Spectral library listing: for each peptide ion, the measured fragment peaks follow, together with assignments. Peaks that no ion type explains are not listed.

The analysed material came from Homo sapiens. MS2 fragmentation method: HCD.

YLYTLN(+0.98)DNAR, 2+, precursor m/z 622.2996
BEGIN PEAKS
[136.075,1.00] <imm(Y)>
[158.092,0.03] <y(1)-NH3>
[175.119,0.16] <y(1)>
[237.122,0.06] <int. YT-CO>
[246.154,0.04] <y(2)>
[247.107,0.04] <int. YT-H2O>
[249.159,0.69] <a(2)>
[265.117,0.06] <int. YT>
[277.154,0.26] <b(2)>
[360.196,0.20] <y(3)>
[475.224,0.28] <y(4)>
[573.224,0.04] <y(5)-NH3>
[590.251,0.34] <y(5)>
[703.335,0.21] <y(6)>
[804.381,0.24] <y(7)>
[949.436,0.04] <y(8)-H2O>
[967.444,0.33] <y(8)>
END PEAKS
Assignment confidence: near certain, 99%

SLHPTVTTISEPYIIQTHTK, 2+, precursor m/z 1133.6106
BEGIN PEAKS
[110.072,0.45] <imm(H)>
[235.119,0.14] <int. HP>
[239.114,0.05] <int. TH>
[320.172,0.42] <b(3)-H2O>
[338.183,1.00] <b(3)>
[385.219,0.11] <y(3)>
[486.268,0.11] <y(4)>
[518.276,0.06] <b(5)-H2O>
[536.284,0.06] <b(5)>
[614.328,0.11] <y(5)>
[617.342,0.16] <b(6)-H2O>
[635.352,0.16] <b(6)>
[727.409,0.14] <y(6)>
[736.396,0.07] <b(7)>
[819.437,0.05] <b(8)-H2O>
[837.446,0.05] <b(8)>
[932.519,0.11] <b(9)-H2O>
[950.530,0.10] <b(9)>
[965.023,0.15] <y(17) 2+>
[1024.545,0.17] <y(18)-H2O 2+>
[1033.554,0.17] <y(18) 2+>
[1037.558,0.05] <b(10)>
[1060.562,0.05] <b(19) 2+>
[1100.611,0.36] <y(9)>
[1124.604,0.21] <parent-H2O 2+>
[1148.599,0.08] <b(11)-H2O>
[1166.606,0.13] <b(11)>
[1229.650,0.08] <y(10)>
[1316.686,0.33] <y(11)>
[1429.777,0.11] <y(12)>
[1530.816,0.13] <y(13)>
[1539.806,0.07] <b(14)>
[1631.868,0.24] <y(14)>
[1652.888,0.05] <b(15)>
[1831.972,0.06] <y(16)>
[1911.035,0.08] <y(17)-H2O>
[1912.011,0.07] <y(17)-NH3>
[1929.039,0.52] <y(17)>
END PEAKS
Assignment confidence: near certain, 99%

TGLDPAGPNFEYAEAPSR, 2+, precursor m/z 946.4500
BEGIN PEAKS
[120.081,0.11] <imm(F)>
[136.076,0.36] <imm(Y)>
[159.077,0.24] <b(2)>
[169.097,0.11] <int. PA>
[175.119,0.28] <y(1)>
[226.119,0.12] <int. PAG>
[272.159,0.19] <b(3)>
[359.204,0.41] <y(3)>
[387.188,0.42] <b(4)>
[430.241,0.50] <y(4)>
[537.261,0.11] <b(6)-H2O>
[612.303,0.20] <b(7)>
[630.317,0.24] <y(6)>
[669.307,0.27] <y(12) 2+>
[753.351,1.00] <y(14) 2+>
[793.383,0.42] <y(7)>
[922.424,0.28] <y(8)>
[1069.503,0.18] <y(9)>
[1280.595,0.57] <y(11)>
[1337.609,0.79] <y(12)>
[1408.636,0.11] <y(13)>
[1505.718,0.32] <y(14)>
END PEAKS
Assignment confidence: very likely, 90%